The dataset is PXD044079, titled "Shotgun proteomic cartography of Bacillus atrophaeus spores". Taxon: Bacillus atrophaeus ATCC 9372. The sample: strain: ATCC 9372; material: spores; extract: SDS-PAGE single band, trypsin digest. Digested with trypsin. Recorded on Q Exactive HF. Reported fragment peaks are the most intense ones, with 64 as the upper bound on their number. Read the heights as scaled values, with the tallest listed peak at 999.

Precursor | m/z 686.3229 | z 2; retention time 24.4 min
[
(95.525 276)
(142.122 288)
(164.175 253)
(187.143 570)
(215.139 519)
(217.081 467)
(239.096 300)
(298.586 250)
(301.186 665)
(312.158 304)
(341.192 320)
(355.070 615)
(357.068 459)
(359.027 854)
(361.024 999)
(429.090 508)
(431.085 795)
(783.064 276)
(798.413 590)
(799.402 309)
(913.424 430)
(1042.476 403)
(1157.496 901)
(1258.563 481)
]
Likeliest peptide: ITDEDGETVAGHK (99%)
PTMs: none; Molecular formula: C56H90N16O24; Explained intensity: 38%; Backbone bonds with an ion: 6 of 12; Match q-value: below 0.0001; Species: Bacillus atrophaeus; Stretches of unproven order: G6-A10, G11-K13
Interpreted peaks: 187.143 (a2), 215.139 (b2), 312.158 (b3-H2O), 341.192 (y3), 798.413 (y8), 913.424 (y9), 1042.476 (y10), 1157.496 (y11), 1258.563 (y12)